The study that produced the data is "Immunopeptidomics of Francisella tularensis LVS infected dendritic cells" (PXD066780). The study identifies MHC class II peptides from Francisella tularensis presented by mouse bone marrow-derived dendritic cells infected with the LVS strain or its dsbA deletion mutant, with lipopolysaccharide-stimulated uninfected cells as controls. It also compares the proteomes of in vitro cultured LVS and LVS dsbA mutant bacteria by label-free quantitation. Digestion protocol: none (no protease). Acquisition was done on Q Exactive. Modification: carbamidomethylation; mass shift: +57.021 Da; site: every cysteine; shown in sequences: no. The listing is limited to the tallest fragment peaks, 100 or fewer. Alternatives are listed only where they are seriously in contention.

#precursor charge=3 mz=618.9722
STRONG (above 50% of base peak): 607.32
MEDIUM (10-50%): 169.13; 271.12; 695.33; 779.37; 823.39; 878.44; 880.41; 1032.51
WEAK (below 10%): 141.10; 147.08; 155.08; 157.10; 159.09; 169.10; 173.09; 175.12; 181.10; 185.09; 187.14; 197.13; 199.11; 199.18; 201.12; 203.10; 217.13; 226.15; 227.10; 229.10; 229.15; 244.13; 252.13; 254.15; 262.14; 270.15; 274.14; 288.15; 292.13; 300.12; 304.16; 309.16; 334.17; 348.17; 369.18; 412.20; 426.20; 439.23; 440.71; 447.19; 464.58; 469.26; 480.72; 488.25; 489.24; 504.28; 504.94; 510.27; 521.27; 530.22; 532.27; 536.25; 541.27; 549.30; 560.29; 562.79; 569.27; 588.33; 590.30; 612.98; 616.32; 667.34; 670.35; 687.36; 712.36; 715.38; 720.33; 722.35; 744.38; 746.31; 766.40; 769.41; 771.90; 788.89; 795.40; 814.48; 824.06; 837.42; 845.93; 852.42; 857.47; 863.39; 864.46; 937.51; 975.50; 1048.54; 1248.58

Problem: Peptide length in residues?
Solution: The peptide is 16 residues long.

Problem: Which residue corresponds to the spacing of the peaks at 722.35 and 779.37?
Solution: It works out to 57.02, which fits glycine (G) (residue mass 57.02).

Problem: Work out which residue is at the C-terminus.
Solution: R (arginine).

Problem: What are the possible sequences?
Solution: MRPFYQGPVGDPATYR
ID confidence: 99%

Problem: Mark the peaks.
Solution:
607.32: y5
779.37: y7
880.41: b7
169.13: int PV-CO
271.12: b2-NH3
823.39: b6
1032.51: y10
878.44: y8
695.33: b5
288.15: b2
852.42: a7
532.27: b4
667.34: a5
795.40: a6
975.50: y9
510.27: y4
863.39: b7-NH3
304.16: y5++
440.71: b7++
489.24: b8++
175.12: y1
155.08: int GP
197.13: int PV
504.28: a4
722.35: y6
169.10: int PA
1248.58: b11
536.25: int PFYQ
254.15: int GPV
412.20: b6++
141.10: int PA-CO
369.18: int PVGD
488.25: y9++
439.23: y3
292.13: int YQ
270.15: int PAT
157.10: int VG
348.17: b5++
173.09: int AT
252.13: int PAT-H2O
590.30: y5-NH3
480.72: b8-NH3++